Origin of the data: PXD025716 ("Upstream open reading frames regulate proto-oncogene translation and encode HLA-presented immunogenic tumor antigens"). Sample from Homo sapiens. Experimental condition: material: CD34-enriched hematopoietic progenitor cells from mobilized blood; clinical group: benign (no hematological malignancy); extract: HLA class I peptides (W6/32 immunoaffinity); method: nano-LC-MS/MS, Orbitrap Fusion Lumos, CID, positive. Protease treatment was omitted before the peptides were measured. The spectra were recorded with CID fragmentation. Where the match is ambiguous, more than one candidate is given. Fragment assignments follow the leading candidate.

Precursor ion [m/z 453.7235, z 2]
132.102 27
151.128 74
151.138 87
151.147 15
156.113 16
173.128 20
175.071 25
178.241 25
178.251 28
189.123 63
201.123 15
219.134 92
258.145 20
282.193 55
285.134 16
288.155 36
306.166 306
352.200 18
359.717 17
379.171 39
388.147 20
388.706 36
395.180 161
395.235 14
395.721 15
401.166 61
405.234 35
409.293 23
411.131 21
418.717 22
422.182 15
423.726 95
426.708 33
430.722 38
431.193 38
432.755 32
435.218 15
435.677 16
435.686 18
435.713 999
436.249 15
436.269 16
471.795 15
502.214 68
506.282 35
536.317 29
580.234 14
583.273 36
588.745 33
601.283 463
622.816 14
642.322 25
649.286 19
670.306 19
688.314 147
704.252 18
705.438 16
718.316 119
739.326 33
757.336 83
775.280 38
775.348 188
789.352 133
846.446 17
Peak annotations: y1 132.10 | y2 219.13 | y3 306.17 | y4 405.23 | y5 506.28 | b4 401.17 | b5 502.21 | b6 601.28 | b7 688.31 | b8 775.35 | y2-18 201.12 | y3-18 288.16 | b6-18 583.27 | b7-18 670.31 | b8-18 757.34
Likeliest peptide: SPSETVSSL, 99%
Mods: none
Elemental formula: C37H63N9O17
Calculated monoisotopic mass: 905.4342 Da
Share of listed intensity explained: 38%
Cleavages seen: 5 of 8
Organism: Homo sapiens